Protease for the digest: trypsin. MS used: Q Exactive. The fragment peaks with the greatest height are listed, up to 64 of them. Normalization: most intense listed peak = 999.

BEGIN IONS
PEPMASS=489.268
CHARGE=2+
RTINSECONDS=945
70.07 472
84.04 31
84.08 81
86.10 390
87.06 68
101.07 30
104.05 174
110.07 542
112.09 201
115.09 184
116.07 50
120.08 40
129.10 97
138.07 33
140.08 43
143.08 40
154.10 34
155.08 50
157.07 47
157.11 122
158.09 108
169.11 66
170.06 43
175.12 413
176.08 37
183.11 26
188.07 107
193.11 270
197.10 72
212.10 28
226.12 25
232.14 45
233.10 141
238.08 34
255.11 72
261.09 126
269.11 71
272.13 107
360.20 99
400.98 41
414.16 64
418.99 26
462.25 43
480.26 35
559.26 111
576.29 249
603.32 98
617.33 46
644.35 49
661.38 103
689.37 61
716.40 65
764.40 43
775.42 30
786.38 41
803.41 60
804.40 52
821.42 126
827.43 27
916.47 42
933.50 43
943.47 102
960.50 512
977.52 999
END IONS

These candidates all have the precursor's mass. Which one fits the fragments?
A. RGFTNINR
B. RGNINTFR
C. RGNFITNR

Which one? A, RGFTNINR. The b and y ions that match come to 8 for A, 4 for B and 5 for C.

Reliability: 99%
Annotated peaks:
  175.12 y1
  617.33 y5
  764.40 y6
  821.42 y7
  462.25 b4
  576.29 b5
  689.37 b6
  803.41 b7
  157.11 y1-H2O
  158.09 y1-NH3
  272.13 y2-NH3
  804.40 y7-NH3
  197.10 b2-NH3
  559.26 b5-NH3
  786.38 b7-NH3
  661.38 a6
  775.42 a7
  480.26 prec-H2O²⁺
  977.52 prec
  86.10 immonium L/I
  87.06 immonium N
  112.09 immonium R-NH3
  120.08 immonium F